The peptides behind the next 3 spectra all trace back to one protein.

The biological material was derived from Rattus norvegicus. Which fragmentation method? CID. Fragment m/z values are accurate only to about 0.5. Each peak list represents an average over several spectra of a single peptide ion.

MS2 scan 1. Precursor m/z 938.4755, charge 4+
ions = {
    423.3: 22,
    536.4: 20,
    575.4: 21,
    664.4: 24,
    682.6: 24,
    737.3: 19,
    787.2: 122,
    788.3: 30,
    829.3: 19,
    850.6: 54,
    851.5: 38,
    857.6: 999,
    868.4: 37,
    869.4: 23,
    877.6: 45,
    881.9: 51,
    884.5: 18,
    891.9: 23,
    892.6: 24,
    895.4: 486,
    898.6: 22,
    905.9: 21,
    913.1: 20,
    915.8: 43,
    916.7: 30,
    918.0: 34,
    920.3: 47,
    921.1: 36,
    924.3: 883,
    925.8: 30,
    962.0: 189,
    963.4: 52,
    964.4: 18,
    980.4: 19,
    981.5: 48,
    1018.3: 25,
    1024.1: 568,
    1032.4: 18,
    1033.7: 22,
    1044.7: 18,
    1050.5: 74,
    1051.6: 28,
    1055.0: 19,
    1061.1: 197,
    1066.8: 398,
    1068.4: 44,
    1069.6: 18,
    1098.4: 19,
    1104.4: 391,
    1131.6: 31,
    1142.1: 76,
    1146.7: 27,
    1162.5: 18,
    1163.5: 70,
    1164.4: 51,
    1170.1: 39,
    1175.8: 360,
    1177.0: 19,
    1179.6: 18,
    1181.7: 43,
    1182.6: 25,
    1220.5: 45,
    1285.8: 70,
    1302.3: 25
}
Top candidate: ILTILQWLSLPDNERPSVYAFYSEQPDFSGHK
Estimated probability: 0.99
Assigned peaks:
- 787.2: y7+
- 1131.6: y10+
- 857.6: y22+++
- 895.4: y23+++
- 924.3: y24+++
- 962.0: y25+++
- 1024.1: y26+++
- 1066.8: y27+++
- 1104.4: y28+++
- 1175.8: y30+++
- 868.4: b7+
- 981.5: b8+
- 1181.7: b10+
- 423.3: b4-H2O+
- 664.4: b6-H2O+
- 1050.5: b9-H2O+
- 788.3: y7+ isotope
- 869.4: b7+ isotope
- 1182.6: b10+ isotope

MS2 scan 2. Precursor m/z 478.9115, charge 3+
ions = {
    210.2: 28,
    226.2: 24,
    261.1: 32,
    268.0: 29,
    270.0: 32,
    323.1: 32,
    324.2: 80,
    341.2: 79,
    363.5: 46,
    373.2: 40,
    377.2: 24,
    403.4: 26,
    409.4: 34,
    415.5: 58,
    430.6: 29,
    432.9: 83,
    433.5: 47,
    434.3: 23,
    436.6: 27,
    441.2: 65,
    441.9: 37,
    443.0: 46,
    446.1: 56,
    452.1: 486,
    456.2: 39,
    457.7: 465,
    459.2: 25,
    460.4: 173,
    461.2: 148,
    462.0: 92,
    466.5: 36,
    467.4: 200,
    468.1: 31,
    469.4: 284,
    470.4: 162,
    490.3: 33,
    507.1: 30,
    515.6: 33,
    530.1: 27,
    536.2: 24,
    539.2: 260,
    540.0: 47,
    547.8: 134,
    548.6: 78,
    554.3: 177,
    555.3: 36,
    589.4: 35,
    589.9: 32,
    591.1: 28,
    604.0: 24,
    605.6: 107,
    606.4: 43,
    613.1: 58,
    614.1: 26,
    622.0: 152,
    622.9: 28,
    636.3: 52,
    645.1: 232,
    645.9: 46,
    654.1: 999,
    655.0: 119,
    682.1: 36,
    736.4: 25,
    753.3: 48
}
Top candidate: KPDQHFKPYM[Oxidation]K
Estimated probability: 0.99
Assigned peaks:
- 554.3: y4+
- 547.8: y8++
- 605.6: y9++
- 654.1: y10++
- 226.2: b2+
- 341.2: b3+
- 469.4: b4+
- 324.2: b3-NH3+
- 645.1: b10++ or y10-H2O++
- 555.3: y4+ isotope

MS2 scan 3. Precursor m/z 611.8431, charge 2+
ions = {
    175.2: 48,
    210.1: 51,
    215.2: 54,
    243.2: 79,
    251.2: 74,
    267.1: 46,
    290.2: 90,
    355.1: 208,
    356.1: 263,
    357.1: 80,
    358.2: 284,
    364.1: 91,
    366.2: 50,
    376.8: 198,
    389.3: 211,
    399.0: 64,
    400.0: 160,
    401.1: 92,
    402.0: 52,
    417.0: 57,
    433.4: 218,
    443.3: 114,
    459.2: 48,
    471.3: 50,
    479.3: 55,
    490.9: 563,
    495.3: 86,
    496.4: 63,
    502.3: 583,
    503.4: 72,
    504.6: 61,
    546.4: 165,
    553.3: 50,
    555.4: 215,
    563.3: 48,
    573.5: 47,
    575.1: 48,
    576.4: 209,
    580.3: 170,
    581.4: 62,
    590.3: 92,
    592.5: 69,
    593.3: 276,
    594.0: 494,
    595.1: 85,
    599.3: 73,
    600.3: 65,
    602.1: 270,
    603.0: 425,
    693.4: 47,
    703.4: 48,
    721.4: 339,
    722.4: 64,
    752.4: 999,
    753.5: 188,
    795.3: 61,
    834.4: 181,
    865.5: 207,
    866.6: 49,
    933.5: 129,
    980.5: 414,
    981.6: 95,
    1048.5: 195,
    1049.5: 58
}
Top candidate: IEDIHLLVDR
Estimated probability: 0.99
Assigned peaks:
- 175.2: y1+
- 290.2: y2+
- 389.3: y3+
- 502.3: y4+
- 752.4: y6+
- 376.8: y6++
- 865.5: y7+
- 433.4: y7++
- 980.5: y8+
- 490.9: y8++
- 555.4: y9++
- 243.2: b2+
- 358.2: b3+
- 471.3: b4+
- 721.4: b6+
- 834.4: b7+
- 933.5: b8+
- 1048.5: b9+
- 546.4: y9-H2O++
- 590.3: b5-H2O+
- 703.4: b6-H2O+
- 215.2: a2+
- 443.3: a4+
- 580.3: a5+
- 693.4: a6+
- 603.0: p-H2O++
- 503.4: y4+ isotope
- 722.4: b6+ isotope
- 753.5: y6+ isotope
- 866.6: y7+ isotope
- 981.6: y8+ isotope
- 1049.5: b9+ isotope

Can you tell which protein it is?
Autotaxin (Enpp2, Q64610).

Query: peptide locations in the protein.
ILTILQWLSLPDNERPSVYAFYSEQPDFSGHK (285-316), KPDQHFKPYMK (415-425), IEDIHLLVDR (440-449).

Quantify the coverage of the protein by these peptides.
The sequence coverage is 53 of 887 residues, equal to 6%.